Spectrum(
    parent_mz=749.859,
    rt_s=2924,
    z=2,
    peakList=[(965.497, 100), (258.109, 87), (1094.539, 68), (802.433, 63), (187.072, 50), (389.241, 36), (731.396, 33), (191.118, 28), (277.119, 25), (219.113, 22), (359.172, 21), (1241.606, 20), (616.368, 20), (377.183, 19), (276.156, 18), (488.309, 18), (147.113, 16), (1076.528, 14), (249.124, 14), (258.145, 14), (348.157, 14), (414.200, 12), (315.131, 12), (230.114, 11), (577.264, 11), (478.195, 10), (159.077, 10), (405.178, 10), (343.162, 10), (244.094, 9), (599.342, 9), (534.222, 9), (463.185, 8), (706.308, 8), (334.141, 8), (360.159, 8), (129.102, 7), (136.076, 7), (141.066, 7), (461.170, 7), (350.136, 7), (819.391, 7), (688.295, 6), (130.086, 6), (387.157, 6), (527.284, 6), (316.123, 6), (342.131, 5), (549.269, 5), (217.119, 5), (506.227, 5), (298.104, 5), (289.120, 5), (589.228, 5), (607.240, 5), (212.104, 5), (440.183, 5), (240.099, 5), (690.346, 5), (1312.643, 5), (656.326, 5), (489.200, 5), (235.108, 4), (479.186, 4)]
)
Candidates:
1. ADAFEYADQVLEK - firm
Mods: none; Molecular formula: C67H99N15O24; Calculated mass: 1497.6987 Da; Matched intensity: 85%; Cleavages seen: 11 of 12; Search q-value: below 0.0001; Source protein: UPF0603 protein At1g54780, chloroplastic (At1g54780, Q9ZVL6); Measured neutral mass: 1497.703 Da; Residues the ladder does not order: A1-D2
Assignments: y1 +K = 147.113 | y2 +E = 276.156 | y3 +L = 389.241 | y4 +V = 488.309 | y5 +Q = 616.368 | y6 +D = 731.396 | y7 +A = 802.433 | y8 +Y = 965.497 | y9 +E = 1094.539 | y10 +F = 1241.606 | y11 +A = 1312.643 | b2 +AD = 187.072 | b3 +A = 258.109 | b4 +F = 405.178 | b5 +E = 534.222 | y1-H2O = 129.102 | y1-NH3 = 130.086 | y2-H2O = 258.145 | y5-NH3 = 599.342 | y9-H2O = 1076.528 | b3-H2O = 240.099 | a2 = 159.077 | a3 = 230.114 | a4 = 377.183 | a5 = 506.227 | internal-AF-CO = 191.118 | internal-AF = 219.113 | internal-YA = 235.108 | internal-DQ = 244.094 | internal-FE-CO = 249.124 | internal-FE = 277.119 | internal-ADQ = 315.131 | internal-DAF = 334.141 | internal-DQV = 343.162 | internal-AFE = 348.157 | internal-YAD = 350.136 | internal-ADQV = 414.200 | internal-FEY = 440.183 | internal-DAFE = 463.185 | internal-YADQ = 478.195 | imm Y = 136.076

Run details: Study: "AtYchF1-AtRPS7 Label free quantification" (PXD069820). The origin of the sample is Arabidopsis thaliana. Sample conditions: material: whole seedlings; time: 11 days old. Protein cleavage by trypsin. Instrument: Orbitrap Fusion Lumos (fragmentation by HCD).